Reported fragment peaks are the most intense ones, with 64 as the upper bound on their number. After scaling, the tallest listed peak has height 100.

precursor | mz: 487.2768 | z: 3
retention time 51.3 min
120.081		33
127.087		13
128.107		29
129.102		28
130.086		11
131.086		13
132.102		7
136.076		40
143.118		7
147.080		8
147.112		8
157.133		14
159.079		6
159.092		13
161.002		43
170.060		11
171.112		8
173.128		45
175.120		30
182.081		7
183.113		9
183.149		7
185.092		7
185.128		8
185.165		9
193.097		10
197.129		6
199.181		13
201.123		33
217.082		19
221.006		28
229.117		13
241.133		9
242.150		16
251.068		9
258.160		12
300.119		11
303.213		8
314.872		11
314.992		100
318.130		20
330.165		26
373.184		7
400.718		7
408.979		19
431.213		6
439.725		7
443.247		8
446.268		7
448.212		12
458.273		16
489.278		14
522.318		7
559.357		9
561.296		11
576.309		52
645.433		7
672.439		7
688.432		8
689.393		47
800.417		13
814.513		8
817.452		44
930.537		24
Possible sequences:
- VTTDLLQLSGERK 99%
Calculated mass: 1458.8042 Da; Precursor error: +3.0 ppm; Share of listed intensity explained: 37%; Bond coverage: 9 of 12; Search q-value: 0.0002; Protein: Hsp16-like protein (PTSG_01546, F2U0N4); Location: 150-162; Stretches of unproven order: V1-T2, T3-D4, G10-E11
Marked peaks:
147.112  y1
303.213  y2
489.278  y4
576.309  y5
689.393  y6
817.452  y7
930.537  y8
522.318  y9++
201.123  b2
129.102  y1-H2O
130.086  y1-NH3
400.718  y7-NH3++
183.113  b2-H2O
173.128  a2
300.119  int(TTD-H2O)
318.130  int(TTD)
330.165  int(TDL)
431.213  int(TTDL)
443.247  int(TDLL)

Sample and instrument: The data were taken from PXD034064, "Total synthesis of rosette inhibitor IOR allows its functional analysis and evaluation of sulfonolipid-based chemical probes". Proteins were subjected to digestion with trypsin.